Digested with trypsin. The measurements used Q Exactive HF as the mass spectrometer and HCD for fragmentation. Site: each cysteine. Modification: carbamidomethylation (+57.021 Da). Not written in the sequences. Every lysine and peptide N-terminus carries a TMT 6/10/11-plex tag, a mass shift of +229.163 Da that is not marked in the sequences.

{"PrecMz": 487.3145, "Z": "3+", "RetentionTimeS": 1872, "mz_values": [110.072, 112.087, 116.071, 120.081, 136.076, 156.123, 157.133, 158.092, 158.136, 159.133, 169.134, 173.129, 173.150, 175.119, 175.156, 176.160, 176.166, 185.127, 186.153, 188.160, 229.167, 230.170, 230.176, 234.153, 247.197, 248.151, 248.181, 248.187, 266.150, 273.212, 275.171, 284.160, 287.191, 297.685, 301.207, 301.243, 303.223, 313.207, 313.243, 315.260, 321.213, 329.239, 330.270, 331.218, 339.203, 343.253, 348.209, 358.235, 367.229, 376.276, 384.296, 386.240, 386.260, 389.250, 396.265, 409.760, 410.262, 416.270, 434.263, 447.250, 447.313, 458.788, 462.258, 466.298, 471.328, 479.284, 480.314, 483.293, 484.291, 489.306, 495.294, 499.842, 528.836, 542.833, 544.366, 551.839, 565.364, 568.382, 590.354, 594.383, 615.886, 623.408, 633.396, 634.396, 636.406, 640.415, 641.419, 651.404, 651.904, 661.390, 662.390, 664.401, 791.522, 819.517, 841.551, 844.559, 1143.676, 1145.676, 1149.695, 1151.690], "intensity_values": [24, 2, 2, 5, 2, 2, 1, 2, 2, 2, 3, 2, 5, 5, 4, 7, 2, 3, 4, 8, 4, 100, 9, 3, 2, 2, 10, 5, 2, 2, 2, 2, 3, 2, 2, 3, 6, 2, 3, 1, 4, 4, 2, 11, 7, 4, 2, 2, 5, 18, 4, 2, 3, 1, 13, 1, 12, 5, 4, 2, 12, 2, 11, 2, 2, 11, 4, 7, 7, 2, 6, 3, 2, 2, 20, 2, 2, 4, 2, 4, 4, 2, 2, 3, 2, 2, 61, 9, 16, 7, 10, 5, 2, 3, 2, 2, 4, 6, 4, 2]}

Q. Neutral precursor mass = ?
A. Subtract 1.00728 from the m/z and multiply the result by 3: 1458.922 Da.

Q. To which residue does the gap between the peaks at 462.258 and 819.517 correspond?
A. Gap: 357.259 | Match: lysine (K) with a TMT 6/10/11-plex tag | Residue mass: 357.258

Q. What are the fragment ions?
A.
- 230.170: cleaved tag
- 266.150: int(PPA)
- 303.223: a1
- 321.213: y4++
- 331.218: b1
- 376.276: y1
- 410.262: b3++
- 434.263: a2
- 447.313: y2
- 458.788: b4++
- 462.258: b2
- 499.842: y5++
- 542.833: b6++
- 544.366: y3
- 565.364: y6++
- 623.408: y4-H2O
- 641.419: y4
- 791.522: a3
- 819.517: b3

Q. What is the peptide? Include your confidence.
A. TMKPPAK 99%

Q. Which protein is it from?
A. Unconventional myosin-XVB (MYO15B, Q96JP2), residues 2045 to 2051.

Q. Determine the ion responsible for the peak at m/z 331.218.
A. The ion b1 accounts for m/z 331.218: the first residue (T), charge 1+.

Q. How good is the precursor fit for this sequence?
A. A theoretical m/z of 487.3140 puts the error at +1.1 ppm.

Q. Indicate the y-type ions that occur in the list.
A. y1, y2, y3, y4, y5 and y6.